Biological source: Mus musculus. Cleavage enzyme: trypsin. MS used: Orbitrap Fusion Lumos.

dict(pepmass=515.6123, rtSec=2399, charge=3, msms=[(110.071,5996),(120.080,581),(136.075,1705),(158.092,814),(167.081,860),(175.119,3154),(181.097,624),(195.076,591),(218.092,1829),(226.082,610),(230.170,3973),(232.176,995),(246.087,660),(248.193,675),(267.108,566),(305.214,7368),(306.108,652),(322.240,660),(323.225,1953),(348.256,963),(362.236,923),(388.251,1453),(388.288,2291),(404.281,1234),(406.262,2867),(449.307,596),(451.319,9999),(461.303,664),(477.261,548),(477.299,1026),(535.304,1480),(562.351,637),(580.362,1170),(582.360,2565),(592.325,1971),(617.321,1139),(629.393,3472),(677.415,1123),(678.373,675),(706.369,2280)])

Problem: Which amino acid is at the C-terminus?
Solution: It is lysine (K).

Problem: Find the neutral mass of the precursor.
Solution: (m/z − 1.00728) × 3 = 1543.815 Da.

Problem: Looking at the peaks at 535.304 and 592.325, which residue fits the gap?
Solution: The spacing of 57.021 matches glycine (G), whose residue mass is 57.021.

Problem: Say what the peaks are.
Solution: y1 (451.319); y2 (582.360); b1 (406.262); b2 (535.304); b3 (592.325); b4 (706.369); a4 (678.373); tag ion (305.214)

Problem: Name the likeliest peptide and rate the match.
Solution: (tmtpro)-TEGNEQMK(tmtpro) (0.99)

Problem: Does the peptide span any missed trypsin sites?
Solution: None present.

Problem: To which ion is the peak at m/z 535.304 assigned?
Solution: That's b2 at m/z 535.304, in other words the first 2 residues (TE), charge 1+.

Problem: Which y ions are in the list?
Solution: y1 and y2.

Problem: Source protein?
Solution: Small glutamine-rich tetratricopeptide repeat-containing protein alpha (Sgta, Q8BJU0), residues 97 to 104.